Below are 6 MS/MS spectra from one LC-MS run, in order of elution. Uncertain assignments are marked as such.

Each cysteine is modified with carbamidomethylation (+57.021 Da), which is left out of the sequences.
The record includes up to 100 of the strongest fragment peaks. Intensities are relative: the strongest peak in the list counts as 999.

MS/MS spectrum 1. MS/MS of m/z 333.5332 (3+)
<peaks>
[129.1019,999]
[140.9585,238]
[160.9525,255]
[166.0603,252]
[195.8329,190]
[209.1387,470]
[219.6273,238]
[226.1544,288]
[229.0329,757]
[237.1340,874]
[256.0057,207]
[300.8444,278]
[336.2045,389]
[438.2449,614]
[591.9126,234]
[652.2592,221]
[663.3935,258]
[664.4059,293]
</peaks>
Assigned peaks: y1-H2O 129.1019, a2 209.1387, y4 2+ 219.6273, internal PK 226.1544, b2 237.1340, b3 336.2045, y4 438.2449, y6 663.3935
Putative IDs:
#1 VHVPKPGHK - favoured

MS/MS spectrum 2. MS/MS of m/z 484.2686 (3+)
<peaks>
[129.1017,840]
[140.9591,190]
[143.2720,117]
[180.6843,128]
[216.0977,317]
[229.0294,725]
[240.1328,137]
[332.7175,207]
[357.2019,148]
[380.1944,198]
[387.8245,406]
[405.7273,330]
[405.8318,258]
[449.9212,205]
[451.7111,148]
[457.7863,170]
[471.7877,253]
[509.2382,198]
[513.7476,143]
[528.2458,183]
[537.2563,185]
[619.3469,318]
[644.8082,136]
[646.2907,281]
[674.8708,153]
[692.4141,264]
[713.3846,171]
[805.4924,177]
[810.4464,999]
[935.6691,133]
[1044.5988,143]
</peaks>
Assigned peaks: y1-H2O 129.1017, y6 2+ 380.1944, b9 2+ 471.7877, y4 509.2382, y5 646.2907, b7 692.4141, b8 805.4924
Putative IDs:
#1 GKRPPGVLHCTTK - favoured

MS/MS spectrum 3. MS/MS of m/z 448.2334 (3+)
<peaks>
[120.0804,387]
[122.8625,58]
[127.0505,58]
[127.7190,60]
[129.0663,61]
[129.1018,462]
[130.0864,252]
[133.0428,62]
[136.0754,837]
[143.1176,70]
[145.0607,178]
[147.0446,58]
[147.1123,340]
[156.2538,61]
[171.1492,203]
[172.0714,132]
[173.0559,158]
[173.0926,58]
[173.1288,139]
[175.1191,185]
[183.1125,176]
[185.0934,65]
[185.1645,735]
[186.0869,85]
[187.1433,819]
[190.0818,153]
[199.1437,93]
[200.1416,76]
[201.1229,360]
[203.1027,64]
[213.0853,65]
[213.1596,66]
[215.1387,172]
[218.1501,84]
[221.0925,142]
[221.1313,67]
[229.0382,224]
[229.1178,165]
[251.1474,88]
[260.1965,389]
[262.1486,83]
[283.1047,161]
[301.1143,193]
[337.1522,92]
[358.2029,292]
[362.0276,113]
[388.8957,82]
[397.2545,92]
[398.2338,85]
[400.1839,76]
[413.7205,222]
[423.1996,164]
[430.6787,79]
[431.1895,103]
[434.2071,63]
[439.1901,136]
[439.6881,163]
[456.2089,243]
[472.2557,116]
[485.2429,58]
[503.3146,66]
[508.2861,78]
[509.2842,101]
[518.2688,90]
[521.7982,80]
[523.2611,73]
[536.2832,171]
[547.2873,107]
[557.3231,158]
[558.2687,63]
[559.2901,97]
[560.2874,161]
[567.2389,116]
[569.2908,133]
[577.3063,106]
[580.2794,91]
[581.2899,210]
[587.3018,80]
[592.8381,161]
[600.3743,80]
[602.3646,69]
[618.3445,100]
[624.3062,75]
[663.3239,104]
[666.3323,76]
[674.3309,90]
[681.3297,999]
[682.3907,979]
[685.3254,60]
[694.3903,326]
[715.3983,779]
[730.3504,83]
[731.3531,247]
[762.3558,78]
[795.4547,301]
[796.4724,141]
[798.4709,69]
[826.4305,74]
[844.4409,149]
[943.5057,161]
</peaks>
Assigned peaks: y1-H2O 129.1018, y1-NH3 130.0864, a2 145.0607, y1 147.1123, b2 173.0559, y2 260.1965, b3-H2O 283.1047, b3 301.1143, y6 2+ 358.2029, b4 400.1839, y7-H2O 2+ 413.7205, internal PDKD 456.2089, y8 2+ 472.2557, y4 503.3146, y9 2+ 521.7982, internal PDKDL 569.2908, y10-NH3 2+ 577.3063, y5 618.3445, y6 715.3983, y7-H2O 826.4305, y7 844.4409, y8 943.5057
Putative IDs:
#1 N(deam)GQVVEPDKDLK - probable
Precursor mass error: +0.6 ppm; Taxon: Homo sapiens

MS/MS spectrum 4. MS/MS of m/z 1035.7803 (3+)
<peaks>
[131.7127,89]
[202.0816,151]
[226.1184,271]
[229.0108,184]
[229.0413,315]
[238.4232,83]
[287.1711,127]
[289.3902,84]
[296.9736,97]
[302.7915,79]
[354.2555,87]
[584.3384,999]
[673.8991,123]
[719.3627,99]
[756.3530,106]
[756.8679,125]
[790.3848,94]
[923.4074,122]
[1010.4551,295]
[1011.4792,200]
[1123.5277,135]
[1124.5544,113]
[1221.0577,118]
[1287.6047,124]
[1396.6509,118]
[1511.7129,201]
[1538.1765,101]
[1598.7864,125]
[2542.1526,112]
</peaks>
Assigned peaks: b3 202.0816, internal PQ 226.1184, y5 584.3384, y13 2+ 756.3530, y8 923.4074, y9 1010.4551, y10 1123.5277, y12-H2O 1396.6509, y13 1511.7129
Putative IDs:
#1 GGSLGCQTEADSDTQSPQYLSATS(ph)PPKDK - uncertain

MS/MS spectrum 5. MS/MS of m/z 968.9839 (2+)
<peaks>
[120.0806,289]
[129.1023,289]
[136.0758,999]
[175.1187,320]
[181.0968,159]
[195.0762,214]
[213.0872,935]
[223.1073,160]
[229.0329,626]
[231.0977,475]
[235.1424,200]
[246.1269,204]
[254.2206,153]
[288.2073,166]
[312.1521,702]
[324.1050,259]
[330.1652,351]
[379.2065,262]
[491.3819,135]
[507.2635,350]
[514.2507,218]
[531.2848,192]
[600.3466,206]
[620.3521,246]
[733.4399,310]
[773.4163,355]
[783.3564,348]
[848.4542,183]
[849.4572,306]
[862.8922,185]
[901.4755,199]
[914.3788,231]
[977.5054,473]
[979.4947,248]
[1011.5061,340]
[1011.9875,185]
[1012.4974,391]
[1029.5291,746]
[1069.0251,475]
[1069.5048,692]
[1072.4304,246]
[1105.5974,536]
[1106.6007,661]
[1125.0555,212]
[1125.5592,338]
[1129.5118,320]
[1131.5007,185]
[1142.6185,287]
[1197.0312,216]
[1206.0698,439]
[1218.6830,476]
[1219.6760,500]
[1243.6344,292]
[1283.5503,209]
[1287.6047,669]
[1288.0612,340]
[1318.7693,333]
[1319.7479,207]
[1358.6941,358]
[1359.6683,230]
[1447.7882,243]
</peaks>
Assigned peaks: imm. Y 136.0758, y1 175.1187, y2 288.2073, internal DTI 330.1652, y4 531.2848, y6 773.4163, y7 901.4755, y8-NH3 1012.4974, y8 1029.5291, y9 1142.6185, y11 1358.6941
Putative IDs:
#1 LSSYQDTIQQLENELR - secure
Precursor mass error: -0.3 ppm; Taxon: Homo sapiens

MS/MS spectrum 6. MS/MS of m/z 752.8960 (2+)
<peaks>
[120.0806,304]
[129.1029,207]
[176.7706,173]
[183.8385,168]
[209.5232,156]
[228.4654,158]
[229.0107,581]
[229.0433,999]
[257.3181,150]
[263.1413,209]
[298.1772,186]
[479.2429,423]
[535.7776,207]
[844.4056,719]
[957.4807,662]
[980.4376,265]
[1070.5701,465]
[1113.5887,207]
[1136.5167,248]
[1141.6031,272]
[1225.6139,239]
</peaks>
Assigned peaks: y2 263.1413, b8 2+ 479.2429, b9 2+ 535.7776, b7 844.4056, b8 957.4807, b9 1070.5701, b10 1141.6031, b11-NH3 1225.6139
Putative IDs:
#1 GRECLLDLIATML - probable
Precursor mass error: -1.0 ppm; Taxon: Homo sapiens

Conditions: The biological source of the sample is Homo sapiens. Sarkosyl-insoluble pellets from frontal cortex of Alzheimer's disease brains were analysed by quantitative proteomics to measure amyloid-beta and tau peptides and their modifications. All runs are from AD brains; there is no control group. Conditions of this sample: material: frontal cortex; clinical group: Alzheimer's disease. Digestion: trypsin. Fragmentation: HCD; instrument: Orbitrap Eclipse.